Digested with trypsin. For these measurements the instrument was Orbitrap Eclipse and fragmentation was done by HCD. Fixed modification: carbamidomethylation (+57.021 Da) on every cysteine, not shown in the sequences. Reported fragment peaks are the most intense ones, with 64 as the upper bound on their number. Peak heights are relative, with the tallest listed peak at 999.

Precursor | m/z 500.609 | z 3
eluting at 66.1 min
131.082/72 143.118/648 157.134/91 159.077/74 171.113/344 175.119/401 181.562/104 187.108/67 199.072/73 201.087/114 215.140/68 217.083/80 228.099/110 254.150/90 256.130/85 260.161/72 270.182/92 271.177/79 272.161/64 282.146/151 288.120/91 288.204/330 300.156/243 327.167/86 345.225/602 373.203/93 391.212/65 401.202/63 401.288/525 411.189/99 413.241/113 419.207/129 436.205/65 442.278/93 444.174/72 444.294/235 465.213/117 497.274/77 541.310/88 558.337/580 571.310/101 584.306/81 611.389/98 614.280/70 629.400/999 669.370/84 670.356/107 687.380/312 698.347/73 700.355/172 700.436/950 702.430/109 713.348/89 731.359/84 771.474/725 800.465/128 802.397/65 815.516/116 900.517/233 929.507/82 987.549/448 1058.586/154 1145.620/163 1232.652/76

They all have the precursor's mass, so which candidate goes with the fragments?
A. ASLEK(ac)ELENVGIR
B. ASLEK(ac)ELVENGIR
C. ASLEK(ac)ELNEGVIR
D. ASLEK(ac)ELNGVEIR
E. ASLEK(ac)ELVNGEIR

Option: A; peptide: ASLEK(ac)ELENVGIR. The number of matched b and y ions is 13 for A, 11 for B, 11 for C, 10 for D and 10 for E.

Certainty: 0.99
Matched peaks:
143.12 → imm. K(ac)
345.23 → y3
558.34 → y5
175.12 → y1
288.20 → y2
687.38 → y6
444.29 → y4
700.36 → b6
800.47 → y7
413.24 → int. LEK(ac)
670.36 → y6-NH3
571.31 → b5
270.18 → int. VGI
254.15 → b3-H2O
541.31 → y5-NH3
669.37 → y6-H2O
929.51 → y8
271.18 → y2-NH3
159.08 → b2
131.08 → a2
272.16 → b3
401.20 → b4